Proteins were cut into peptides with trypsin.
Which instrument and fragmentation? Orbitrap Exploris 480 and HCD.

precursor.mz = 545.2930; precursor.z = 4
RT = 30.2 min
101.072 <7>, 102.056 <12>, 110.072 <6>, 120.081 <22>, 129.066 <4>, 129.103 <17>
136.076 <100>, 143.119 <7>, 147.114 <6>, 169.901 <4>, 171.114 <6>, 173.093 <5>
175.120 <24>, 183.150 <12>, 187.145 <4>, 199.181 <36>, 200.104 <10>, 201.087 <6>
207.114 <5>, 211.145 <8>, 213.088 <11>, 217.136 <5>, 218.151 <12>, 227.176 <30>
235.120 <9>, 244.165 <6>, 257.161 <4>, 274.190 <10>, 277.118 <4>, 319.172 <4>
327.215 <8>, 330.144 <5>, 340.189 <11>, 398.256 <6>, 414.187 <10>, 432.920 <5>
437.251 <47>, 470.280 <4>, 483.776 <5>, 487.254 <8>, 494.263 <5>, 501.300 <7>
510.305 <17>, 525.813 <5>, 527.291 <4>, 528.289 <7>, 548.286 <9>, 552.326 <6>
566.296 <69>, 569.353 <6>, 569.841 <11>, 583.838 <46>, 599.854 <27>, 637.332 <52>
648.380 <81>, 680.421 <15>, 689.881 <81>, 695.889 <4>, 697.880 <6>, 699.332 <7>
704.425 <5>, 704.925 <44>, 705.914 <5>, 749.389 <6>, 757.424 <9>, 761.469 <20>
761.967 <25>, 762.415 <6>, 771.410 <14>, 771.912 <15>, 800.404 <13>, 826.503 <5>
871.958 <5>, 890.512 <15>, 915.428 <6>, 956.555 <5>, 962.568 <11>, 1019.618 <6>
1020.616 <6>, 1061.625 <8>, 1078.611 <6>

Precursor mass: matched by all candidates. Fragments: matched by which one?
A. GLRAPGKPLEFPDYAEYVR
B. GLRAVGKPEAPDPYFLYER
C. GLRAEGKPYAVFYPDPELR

It is A, GLRAPGKPLEFPDYAEYVR. Series b and y, matched ions: 18 for A, 4 for B and 5 for C.

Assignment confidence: 99%
Marked peaks:
175.120,y1
274.190,y2
437.251,y3
566.296,y4
637.332,y5
319.172,y5(2+)
800.404,y6
915.428,y7
171.114,b2
327.215,b3
398.256,b4
552.326,b6
680.421,b7
1019.618,b10
510.305,b10(2+)
583.838,b11(2+)
689.881,b13(2+)
771.410,b14(2+)
257.161,y2-17
548.286,y4-18
501.300,b10-18(2+)
762.415,b14-18(2+)
143.119,a2
173.093,int(AE-28)
183.150,int(PL-28)
201.087,int(AE)
211.145,int(PL)
213.088,int(PD)
277.118,int(EF)
340.189,int(PLE)
487.254,int(PLEF)
102.056,imm. E
120.081,imm. F
136.076,imm. Y
771.912,b14(2+) M+1
1020.616,b10 M+1